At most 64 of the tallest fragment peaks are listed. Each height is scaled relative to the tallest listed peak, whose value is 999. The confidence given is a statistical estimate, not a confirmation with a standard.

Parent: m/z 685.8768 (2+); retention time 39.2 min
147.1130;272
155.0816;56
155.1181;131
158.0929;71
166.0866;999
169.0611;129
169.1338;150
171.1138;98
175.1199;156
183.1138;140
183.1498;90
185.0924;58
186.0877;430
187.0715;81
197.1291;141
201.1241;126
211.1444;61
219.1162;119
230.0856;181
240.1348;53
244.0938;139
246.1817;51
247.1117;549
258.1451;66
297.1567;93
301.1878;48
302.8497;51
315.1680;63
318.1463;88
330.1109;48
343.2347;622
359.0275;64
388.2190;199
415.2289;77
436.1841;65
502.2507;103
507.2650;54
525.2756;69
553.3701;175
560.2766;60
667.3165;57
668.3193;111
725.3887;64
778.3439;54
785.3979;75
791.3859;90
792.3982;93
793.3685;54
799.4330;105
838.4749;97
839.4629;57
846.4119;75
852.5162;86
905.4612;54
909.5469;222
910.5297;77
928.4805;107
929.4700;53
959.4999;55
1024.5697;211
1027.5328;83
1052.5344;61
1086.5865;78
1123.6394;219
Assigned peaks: 147.1130 y1 +K; 388.2190 y4 +PSG; 525.2756 y5 +H; 725.3887 y7 +SI; 838.4749 y8 +L; 1086.5865 y10 +TF; 186.0877 b2 +GQ; 507.2650 y5-18; 169.0611 b2-17; 158.0929 a2
Ranking:
  GQVTFLSIHPSGK: very strong
Modified residues: none | Mass error: +2.7 ppm | Bond coverage: 7 of 12 | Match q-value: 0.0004 | Protein match: p21-activated protein kinase-interacting protein 1 (PAK1IP1, Q9NWT1) | Organism: Homo sapiens | Precursor neutral mass: 1369.739 Da | Residues the ladder does not order: G1-Q2, T4-F5, S7-I8, P10-G12

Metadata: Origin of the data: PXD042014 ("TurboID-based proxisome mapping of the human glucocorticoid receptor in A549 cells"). Material from Homo sapiens was analysed. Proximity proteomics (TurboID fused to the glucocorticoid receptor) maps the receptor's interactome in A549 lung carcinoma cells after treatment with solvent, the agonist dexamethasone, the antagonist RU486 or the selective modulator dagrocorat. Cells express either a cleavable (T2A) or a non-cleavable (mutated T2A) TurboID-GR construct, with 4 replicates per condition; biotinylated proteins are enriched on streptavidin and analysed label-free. Experimental condition: strain: A549; material: cells; extract: streptavidin pull-down of biotinylated proteins. Cleaved with trypsin. The spectra come from Q Exactive HF, and fragmentation was by HCD.